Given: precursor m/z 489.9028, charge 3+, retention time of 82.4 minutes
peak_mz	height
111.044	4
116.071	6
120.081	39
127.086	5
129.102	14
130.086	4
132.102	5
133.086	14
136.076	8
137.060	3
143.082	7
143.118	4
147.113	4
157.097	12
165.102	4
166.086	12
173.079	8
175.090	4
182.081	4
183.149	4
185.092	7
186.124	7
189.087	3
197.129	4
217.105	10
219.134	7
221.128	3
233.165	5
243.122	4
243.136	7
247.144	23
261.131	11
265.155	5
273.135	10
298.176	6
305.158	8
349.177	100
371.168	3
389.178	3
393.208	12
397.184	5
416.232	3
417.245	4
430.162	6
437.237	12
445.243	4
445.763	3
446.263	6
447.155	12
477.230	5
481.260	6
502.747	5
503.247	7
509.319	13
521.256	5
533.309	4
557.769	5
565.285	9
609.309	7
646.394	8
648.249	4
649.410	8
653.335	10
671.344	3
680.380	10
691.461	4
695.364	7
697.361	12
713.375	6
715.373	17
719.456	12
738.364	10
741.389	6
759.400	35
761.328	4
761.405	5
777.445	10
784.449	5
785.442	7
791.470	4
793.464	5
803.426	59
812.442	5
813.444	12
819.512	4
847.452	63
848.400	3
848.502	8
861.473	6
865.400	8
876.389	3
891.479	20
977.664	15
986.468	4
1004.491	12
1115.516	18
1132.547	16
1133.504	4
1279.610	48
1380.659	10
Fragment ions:
* 147.113 = y1
* 1004.491 = y7
* 502.747 = y7²⁺
* 1132.547 = y8
* 1279.610 = y9
* 1380.659 = y10
* 189.087 = b2
* 129.102 = y1-H2O
* 130.086 = y1-NH3
* 986.468 = y7-H2O
* 1115.516 = y8-NH3
* 557.769 = y8-H2O²⁺
* 120.081 = imm(F)
* 136.076 = imm(Y)
Match: STFQYDRFFEK - confident
Molecular formula: C69H94N16O20
Error: +2.4 ppm
Share of listed intensity explained: 18%
Cleavages seen: 5 of 10
Species: Homo sapiens
Stretches of unproven order: Y5-E10
Looks chimeric with: SPLFMGKVV, 2+, precursor 489.28. Ions: b2 185.092, b3 298.176, b4 445.243, y5 533.309, y6 680.380, b7 761.405, y7 793.464

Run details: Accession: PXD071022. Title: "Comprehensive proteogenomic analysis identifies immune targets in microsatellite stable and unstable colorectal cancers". The specimen is from Homo sapiens. Recorded for this sample: material: primary tumor tissue (colon); clinical group: colorectal adenocarcinoma; extract: HLA class I peptides (W6/32 immunoprecipitation). The peptides were not produced by a protease digestion step. The instrument used was Orbitrap Ascend.